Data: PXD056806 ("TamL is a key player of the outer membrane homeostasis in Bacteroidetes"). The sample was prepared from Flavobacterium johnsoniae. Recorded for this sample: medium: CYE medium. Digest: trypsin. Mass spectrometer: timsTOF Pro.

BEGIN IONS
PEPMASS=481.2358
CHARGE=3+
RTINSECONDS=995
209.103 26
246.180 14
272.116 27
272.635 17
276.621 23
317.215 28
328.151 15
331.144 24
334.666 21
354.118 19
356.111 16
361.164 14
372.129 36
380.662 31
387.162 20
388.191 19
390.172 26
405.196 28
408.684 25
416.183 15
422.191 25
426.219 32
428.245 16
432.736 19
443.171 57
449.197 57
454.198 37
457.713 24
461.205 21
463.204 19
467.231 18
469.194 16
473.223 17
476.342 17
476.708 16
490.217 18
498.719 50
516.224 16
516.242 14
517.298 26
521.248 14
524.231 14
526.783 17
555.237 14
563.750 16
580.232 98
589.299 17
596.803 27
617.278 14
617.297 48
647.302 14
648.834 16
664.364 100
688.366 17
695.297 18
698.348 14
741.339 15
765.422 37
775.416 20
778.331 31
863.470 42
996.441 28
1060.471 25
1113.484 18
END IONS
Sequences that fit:
#1 M(+15.99)SHAHPTFAEAVK | confident, 99%
Calculated mass: 1440.6820 Da
Cleavages seen: 9 of 12
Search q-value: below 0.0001
Measured neutral mass: 1440.686 Da
Peak identities:
246.180  y2
317.215  y3
517.298  y5
664.364  y6
765.422  y7
372.129  b3
443.171  b4
580.232  b5
778.331  b7
463.204  b8^2
996.441  b9
498.719  b9^2
428.245  y4-H2O
526.783  y10-H2O^2
354.118  b3-H2O
380.662  b7-H2O^2
454.198  b8-H2O^2
617.297  PTFAEA internal